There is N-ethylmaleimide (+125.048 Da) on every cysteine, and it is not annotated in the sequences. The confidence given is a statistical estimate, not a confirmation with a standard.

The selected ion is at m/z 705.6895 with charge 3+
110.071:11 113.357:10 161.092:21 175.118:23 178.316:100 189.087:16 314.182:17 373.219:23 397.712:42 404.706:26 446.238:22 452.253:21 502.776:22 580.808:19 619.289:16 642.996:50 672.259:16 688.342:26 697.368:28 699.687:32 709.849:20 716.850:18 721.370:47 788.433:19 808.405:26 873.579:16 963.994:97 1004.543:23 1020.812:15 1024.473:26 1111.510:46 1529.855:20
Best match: TSPSRPAPPISSESPNHPTR - 0.99
Modifications: none
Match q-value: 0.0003
Protein match: FGENESH: predicted gene_8.110 protein (FGENESH: predicted gene_8.110, A0A0K3CFB2)
Species: Rhodotorula toruloides
Neutral mass: 2114.047 Da
Stretches of unproven order: T1-S2, P3-A7, S12-E13, P15-H17, P18-T19
Assignments: 175.118 [y1], 373.219 [y3], 721.370 [y6], 808.405 [y7], 404.706 [y7++], 1024.473 [y9], 1111.510 [y10], 709.849 [y13++], 963.994 [y18++], 642.996 [y18+++], 189.087 [b2], 697.368 [b7], 397.712 [b8++], 446.238 [b9++], 1004.543 [b10], 502.776 [b10++], 580.808 [b12-H2O++], 161.092 [a2], 699.687 [parent-H2O+++], 110.071 [H immonium]

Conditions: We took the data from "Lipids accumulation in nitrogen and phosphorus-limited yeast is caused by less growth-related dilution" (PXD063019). Organisms in this study: Yarrowia lipolytica and Rhodotorula toruloides. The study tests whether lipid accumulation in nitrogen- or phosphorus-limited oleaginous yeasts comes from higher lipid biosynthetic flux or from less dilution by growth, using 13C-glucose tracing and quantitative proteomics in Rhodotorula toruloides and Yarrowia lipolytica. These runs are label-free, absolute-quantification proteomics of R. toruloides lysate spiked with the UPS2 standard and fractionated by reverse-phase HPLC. Recorded for this sample: strain: IFO0880; material: cells; method: label-free data-dependent acquisition, Orbitrap Fusion Lumos. Cleavage enzyme: trypsin. The peptide ions were fragmented by HCD.